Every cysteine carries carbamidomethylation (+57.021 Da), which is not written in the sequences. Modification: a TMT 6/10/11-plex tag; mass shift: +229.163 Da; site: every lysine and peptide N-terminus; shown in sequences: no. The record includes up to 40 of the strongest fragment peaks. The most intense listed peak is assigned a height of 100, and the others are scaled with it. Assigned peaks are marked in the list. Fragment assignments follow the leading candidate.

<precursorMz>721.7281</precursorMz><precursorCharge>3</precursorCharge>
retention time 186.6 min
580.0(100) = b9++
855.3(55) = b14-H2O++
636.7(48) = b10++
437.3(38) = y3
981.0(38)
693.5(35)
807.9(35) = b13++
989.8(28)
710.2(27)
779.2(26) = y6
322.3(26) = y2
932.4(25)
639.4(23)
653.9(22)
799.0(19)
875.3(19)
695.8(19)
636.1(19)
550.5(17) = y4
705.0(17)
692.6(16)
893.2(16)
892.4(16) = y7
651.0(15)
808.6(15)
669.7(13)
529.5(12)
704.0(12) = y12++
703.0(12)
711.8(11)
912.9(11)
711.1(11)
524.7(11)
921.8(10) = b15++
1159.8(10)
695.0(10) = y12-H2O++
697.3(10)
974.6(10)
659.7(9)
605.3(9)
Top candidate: LLDGEMAQAILQTLDFR
Confidence: high
PTMs: only the fixed ones
Formula: C93[13C]4H160N23[15N]O29S
Calculated mass: 2162.1608 Da
Bonds covered: 7 of 16
Organism: Paratrimastix pyriformis
Neutral mass: 2162.162 Da
Specificity: one end was not made by the enzyme

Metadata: In terms of species, the sample is from Paratrimastix pyriformis. Sample conditions: material: cells; tmt channels: differential centrifugation subcellular fractions (LOPIT). Proteolysis: trypsin. Peptides were fragmented with CID and the spectra were recorded on Orbitrap Fusion. MS2 resolution: low (0.5 m/z tolerance).